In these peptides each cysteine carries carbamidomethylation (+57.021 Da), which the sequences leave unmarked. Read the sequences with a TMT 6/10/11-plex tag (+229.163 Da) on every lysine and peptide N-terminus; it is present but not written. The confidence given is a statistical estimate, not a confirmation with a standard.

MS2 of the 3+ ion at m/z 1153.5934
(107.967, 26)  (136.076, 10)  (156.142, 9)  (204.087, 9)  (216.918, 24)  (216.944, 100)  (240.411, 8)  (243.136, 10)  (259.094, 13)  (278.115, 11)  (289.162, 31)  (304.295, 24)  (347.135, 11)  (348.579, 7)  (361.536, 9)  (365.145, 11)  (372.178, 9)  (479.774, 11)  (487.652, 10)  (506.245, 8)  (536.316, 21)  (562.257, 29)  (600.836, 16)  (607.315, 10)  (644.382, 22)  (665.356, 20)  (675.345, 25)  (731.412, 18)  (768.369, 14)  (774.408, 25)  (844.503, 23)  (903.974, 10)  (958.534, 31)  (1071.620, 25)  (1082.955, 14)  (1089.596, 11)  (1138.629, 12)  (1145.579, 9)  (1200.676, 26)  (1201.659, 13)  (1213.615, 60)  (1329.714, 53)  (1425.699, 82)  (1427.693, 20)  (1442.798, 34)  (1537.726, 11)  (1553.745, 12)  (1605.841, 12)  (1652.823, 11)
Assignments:
mz,ion
289.162,y3
562.257,y6
675.345,y7
774.408,y8
1213.615,y12
607.315,y12^2+
1425.699,y14
1553.745,y15
1652.823,y16
644.382,b4
731.412,b5
844.503,b6
958.534,b7
1071.620,b8
1200.676,b9
1329.714,b10
1442.798,b11
1605.841,b12
768.369,y15-18^2+
243.136,internal-LE
259.094,internal-EE
278.115,internal-YN
347.135,internal-YNS-18
365.145,internal-YNS
372.178,internal-LEE
136.076,Y immonium
Peptide: SVLDSLNLEEIYNSVQPDPENVVLGTDGGR 0.99
Molecular formula: C146[13C]4H241N38[15N]O54 | Theoretical neutral mass: 3457.7416 Da | Precursor error: +4.9 ppm | Taxon: Rattus norvegicus | Peptide ends: one end was not made by the enzyme | Order not fixed by the main ion series: S1-D4, N13-S14, P17-D18, P19-V22, G25-D27, G28-R30

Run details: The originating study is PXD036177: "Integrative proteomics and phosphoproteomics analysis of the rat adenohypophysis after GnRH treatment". Derived from Rattus norvegicus. Sample conditions: material: adenohypophysis; multiplexed conditions: negative control and GnRH (gonadorelin) treated. Digestion enzyme: trypsin. How were the spectra acquired? On Q Exactive HF, using HCD.